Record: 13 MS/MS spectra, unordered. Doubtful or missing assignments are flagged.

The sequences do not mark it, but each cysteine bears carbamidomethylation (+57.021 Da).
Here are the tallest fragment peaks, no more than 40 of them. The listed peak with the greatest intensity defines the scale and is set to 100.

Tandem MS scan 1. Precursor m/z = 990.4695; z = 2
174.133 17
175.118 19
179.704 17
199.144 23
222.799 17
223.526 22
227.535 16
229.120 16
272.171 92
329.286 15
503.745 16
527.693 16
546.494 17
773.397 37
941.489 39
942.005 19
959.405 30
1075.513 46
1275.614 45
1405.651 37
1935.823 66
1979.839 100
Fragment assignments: 175.118: y1 | 199.144: b2 | 773.397: y6 | 1075.513: y9 | 1275.614: y11
Peptide: VVETFEAESTNPLEMQR [good]
Elemental formula: C84H134N22O31S; Precursor mass error: -3.1 ppm; Protein match: Putative activator of Hsp90 ATPase 1 family protein (NVIE_2950, A0A060HNV7); Observed mass: 1978.924 Da; Order taken from the database: E3-E6, A7-E8, S9-N11, P12-Q16

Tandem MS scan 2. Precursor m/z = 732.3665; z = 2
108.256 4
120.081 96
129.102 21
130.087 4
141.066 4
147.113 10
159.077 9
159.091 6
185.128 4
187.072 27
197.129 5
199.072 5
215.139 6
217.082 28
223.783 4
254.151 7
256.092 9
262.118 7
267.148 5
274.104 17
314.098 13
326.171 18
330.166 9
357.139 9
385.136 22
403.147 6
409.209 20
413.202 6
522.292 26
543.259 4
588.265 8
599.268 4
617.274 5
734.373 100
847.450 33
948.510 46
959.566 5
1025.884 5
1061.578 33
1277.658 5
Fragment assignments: none made
Peptide: no reliable match
Observed mass: 1462.718 Da

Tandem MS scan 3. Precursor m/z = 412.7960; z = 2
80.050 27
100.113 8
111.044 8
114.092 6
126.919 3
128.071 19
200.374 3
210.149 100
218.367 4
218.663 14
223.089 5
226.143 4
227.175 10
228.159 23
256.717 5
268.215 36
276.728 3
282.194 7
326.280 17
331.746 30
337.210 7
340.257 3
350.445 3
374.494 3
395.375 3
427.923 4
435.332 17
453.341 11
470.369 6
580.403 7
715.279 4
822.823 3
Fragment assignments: none made
Peptide: no confident match
Observed mass: 823.577 Da

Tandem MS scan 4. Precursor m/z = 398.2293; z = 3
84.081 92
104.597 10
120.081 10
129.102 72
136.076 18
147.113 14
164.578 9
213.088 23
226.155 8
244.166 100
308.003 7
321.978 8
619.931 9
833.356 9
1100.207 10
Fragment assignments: 84.081: immonium K-NH3 | 120.081: immonium F | 129.102: y1-H2O | 136.076: immonium Y | 147.113: y1 | 226.155: y2-H2O | 244.166: y2
Peptide: KGLYKFPDPK [tentative]
Observed mass: 1191.666 Da

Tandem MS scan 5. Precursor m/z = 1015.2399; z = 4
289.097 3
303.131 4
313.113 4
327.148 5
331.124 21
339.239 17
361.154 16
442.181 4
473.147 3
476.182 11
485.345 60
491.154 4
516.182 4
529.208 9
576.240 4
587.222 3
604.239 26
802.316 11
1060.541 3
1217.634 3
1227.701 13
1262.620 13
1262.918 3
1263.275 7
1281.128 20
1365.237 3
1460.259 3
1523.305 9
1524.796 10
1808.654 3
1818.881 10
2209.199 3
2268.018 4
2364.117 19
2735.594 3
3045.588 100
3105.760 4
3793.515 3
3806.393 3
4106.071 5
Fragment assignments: none made
Peptide: no peptide assigned
Observed mass: 4056.930 Da

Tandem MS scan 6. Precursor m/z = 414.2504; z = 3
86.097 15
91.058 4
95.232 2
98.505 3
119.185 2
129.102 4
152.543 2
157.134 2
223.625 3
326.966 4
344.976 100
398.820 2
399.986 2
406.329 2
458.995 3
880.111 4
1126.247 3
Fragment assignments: 86.097: immonium L/I
Peptide: KGQATIPKELR [speculative]
Observed mass: 1239.729 Da

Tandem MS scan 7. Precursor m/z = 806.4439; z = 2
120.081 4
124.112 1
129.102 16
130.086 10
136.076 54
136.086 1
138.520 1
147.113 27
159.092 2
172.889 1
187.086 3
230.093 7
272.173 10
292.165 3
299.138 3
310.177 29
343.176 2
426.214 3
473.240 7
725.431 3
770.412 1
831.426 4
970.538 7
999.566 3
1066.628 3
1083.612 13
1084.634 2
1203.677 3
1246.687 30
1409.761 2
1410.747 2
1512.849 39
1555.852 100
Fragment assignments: none made
Peptide: no peptide assigned
Observed mass: 1610.873 Da

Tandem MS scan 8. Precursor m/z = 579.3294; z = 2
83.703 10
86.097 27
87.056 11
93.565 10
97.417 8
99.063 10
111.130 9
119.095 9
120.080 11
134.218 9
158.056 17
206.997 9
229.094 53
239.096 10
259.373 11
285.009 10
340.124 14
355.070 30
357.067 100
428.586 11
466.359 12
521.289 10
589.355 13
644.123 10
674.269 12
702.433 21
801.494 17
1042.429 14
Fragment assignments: 86.097: immonium L/I | 801.494: y7
Peptide: LQDLQTALQK [tentative]
Observed mass: 1156.644 Da

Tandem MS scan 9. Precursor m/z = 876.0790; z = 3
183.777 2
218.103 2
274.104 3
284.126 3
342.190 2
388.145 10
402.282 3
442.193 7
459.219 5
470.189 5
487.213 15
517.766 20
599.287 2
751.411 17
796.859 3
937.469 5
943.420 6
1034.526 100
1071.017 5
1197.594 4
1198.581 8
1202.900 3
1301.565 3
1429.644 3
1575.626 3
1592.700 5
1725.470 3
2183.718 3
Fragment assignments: none made
Peptide: no confident match
Observed mass: 2625.215 Da

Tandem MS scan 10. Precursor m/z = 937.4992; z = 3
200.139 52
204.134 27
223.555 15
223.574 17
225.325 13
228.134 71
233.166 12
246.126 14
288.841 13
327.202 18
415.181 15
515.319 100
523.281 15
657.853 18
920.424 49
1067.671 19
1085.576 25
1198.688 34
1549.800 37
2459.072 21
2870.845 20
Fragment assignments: none made
Peptide: no reliable match
Observed mass: 2809.476 Da

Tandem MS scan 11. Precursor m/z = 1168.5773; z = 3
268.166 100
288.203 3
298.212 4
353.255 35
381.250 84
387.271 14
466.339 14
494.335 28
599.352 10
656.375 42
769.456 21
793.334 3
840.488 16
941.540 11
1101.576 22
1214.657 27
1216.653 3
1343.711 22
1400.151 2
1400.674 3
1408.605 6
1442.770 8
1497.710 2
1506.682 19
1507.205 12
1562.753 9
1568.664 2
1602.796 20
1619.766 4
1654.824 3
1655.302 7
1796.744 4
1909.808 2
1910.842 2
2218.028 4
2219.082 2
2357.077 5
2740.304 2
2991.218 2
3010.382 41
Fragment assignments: none made
Peptide: unknown
Observed mass: 3502.710 Da

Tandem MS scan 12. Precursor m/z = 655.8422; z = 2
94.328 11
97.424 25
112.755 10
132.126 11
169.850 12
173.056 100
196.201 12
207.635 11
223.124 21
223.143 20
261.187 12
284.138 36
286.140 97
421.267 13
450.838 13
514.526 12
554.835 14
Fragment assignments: none made
Peptide: unassigned
Observed mass: 1309.670 Da

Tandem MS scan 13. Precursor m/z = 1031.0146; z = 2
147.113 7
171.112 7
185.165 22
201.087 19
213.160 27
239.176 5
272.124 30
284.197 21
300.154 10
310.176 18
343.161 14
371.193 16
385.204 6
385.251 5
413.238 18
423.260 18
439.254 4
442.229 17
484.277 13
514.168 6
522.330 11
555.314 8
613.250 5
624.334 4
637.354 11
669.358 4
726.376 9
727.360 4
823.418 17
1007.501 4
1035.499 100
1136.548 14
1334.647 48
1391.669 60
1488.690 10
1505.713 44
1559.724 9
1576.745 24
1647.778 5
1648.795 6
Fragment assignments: none made
Peptide: unknown
Observed mass: 2060.015 Da

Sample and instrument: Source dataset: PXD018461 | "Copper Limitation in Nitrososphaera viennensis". In terms of species, the sample is from Nitrososphaera viennensis EN76. Proteins were digested with trypsin. MS instrument: Q Exactive Plus. Fragment m/z values are singly charged equivalents where a charge could be assigned, and as recorded otherwise.